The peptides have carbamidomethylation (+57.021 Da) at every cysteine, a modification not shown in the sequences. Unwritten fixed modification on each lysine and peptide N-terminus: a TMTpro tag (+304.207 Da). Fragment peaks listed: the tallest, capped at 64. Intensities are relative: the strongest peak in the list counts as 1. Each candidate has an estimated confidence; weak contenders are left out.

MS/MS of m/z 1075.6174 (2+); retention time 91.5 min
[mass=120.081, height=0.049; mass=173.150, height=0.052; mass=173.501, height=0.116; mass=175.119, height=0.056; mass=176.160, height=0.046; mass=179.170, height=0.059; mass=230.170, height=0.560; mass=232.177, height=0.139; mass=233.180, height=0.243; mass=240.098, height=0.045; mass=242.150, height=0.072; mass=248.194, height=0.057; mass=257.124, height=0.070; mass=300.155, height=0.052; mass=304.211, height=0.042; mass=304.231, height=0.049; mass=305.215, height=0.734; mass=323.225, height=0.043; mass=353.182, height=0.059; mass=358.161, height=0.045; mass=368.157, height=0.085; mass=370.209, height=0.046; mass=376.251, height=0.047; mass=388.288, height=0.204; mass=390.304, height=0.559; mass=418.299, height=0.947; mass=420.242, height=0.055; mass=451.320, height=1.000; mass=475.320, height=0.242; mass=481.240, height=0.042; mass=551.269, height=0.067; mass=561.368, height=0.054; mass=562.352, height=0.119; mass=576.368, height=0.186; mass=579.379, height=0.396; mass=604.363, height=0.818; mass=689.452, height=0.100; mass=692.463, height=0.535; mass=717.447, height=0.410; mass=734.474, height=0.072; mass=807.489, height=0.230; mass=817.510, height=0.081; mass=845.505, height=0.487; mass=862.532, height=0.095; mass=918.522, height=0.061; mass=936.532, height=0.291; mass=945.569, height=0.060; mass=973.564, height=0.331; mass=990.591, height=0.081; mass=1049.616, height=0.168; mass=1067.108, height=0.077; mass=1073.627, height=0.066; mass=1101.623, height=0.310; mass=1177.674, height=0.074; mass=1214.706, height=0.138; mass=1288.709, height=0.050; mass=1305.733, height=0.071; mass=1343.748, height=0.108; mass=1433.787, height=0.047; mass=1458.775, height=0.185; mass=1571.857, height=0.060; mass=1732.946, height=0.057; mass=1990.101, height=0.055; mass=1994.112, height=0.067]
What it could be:
- IGELQQQIEDLQK, 0.99
Mass error: -1.7 ppm | Precursor neutral mass: 2149.220 Da
Explained peaks: y1+ (451.320) | b1+ (418.299) | b3+ (604.363) | tag ion (305.215) | a1+ (390.304) | y3+ (692.463) | b5+ (845.505) | b4+ (717.447) | y2+ (579.379) | b6+ (973.564) | b7+ (1101.623) | y5+ (936.532) | b2+ (475.320) | y4+ (807.489) | a3+ (576.368) | b10+ (1458.775) | y6+ (1049.616) | b8+ (1214.706) | y2-NH3+ (562.352) | b9+ (1343.748) | a4+ (689.452) | a5+ (817.510) | precursor-NH3++ (1067.108) | y7+ (1177.674) | internal LQ (242.150) | y8+ (1305.733) | internal QQ (257.124) | a7+ (1073.627) | y5-H2O+ (918.522) | b11+ (1571.857) | a6+ (945.569) | y12+ (1732.946) | y2-H2O+ (561.368) | internal GEL (300.155) | y8-NH3+ (1288.709) | y9+ (1433.787) | internal LQQ (370.209) | internal IED (358.161)

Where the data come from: The sample is from Rattus norvegicus. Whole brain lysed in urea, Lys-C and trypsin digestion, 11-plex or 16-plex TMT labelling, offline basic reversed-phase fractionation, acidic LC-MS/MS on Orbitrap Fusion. Experimental condition: material: whole brain. Peptides were generated by digestion with trypsin. Mass spectrometer: Orbitrap Fusion. Fragmentation method: HCD.